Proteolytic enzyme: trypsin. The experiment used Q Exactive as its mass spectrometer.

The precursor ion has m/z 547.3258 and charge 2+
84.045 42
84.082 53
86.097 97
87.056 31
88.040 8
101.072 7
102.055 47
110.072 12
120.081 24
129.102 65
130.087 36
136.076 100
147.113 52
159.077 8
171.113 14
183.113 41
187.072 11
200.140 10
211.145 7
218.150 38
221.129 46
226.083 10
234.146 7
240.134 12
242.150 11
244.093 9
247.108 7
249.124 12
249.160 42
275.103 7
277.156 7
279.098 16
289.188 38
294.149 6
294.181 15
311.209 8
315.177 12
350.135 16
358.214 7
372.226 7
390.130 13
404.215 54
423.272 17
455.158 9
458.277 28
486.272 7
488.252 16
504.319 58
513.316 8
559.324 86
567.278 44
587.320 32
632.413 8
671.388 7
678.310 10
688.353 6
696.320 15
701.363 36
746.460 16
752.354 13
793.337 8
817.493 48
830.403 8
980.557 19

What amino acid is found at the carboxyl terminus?
Lysine (K)

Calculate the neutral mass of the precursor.
(m/z − 1.00728) × 2 = 1092.637 Da.

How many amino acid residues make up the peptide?
Residues: 9.

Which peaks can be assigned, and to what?
y1	147.11
y2	294.18
y4	504.32
y5	632.41
y6	746.46
y7	817.49
y8	980.56
b2	277.16
y1-H2O	129.10
y1-NH3	130.09
a2	249.16
int PLF	358.21
immonium K-NH3	84.08
immonium L/I	86.10
immonium N	87.06
immonium F	120.08
immonium Y	136.08

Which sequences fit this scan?
LYANKPLFK [very high, 99%]

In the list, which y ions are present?
y1, y2, y4, y5, y6, y7 and y8.

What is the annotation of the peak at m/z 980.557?
The signal at m/z 980.557 corresponds to y8, namely the last 8 residues (YANKPLFK), charge 1+.